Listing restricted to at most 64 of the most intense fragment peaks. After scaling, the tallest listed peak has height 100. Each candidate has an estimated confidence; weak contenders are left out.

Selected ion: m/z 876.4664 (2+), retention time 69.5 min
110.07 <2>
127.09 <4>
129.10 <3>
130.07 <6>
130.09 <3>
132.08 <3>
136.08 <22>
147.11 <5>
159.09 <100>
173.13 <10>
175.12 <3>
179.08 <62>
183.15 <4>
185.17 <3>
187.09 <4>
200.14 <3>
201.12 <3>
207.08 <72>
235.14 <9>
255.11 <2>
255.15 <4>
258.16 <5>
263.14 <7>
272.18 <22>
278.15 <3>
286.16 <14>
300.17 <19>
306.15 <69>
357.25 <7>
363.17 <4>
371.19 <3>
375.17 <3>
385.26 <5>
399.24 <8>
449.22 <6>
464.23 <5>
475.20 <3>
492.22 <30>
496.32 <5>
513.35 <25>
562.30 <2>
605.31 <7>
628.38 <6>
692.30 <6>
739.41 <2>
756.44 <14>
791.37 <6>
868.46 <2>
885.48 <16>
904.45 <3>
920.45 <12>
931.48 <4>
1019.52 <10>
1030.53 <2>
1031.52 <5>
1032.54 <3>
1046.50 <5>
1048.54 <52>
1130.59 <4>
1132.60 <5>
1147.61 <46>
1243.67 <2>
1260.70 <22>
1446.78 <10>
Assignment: (+43.01)-YVWLVYEQDRPLK, probability 99%
PTMs: carbamylation on the N-terminus
Formula: C83H122N20O22
Theoretical neutral mass: 1750.9043 Da
Precursor mass error: +8.0 ppm
Explained intensity: 84%
Bond coverage: 11 of 12
Stretches of unproven order: P11-L12
Peak identities: y1 at 147.11; y3 at 357.25; y4 at 513.35; y5 at 628.38; y6 at 756.44; y7 at 885.48; y8 at 1048.54; y9 at 1147.61; y10 at 1260.70; y11 at 1446.78; b1 at 207.08; b2 at 306.15; b3 at 492.22; b4 at 605.31; y1-H2O at 129.10; y1-NH3 at 130.09; y4-NH3 at 496.32; y6-NH3 at 739.41; y7-NH3 at 868.46; y8-H2O at 1030.53; y8-NH3 at 1031.52; y9-NH3 at 1130.59; y10-NH3 at 1243.67; a1 at 179.08; a2 at 278.15; a3 at 464.23; int VY-CO at 235.14; int VW-CO at 258.16; int VY at 263.14; int WL-CO at 272.18; int VW at 286.16; int WL at 300.17; int VWL at 399.24; int WLVY at 562.30; immonium Y at 136.08; immonium W at 159.09

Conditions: The sample originates from Homo sapiens. The sample: clinical group: histologically normal; time: adult; material: CD4+ T cells; extract: basic reversed-phase peptide fractionation; method: basic reversed-phase fractionation, LTQ Orbitrap Velos; fraction: 14. Cleaved with trypsin. Precursors were fragmented using HCD.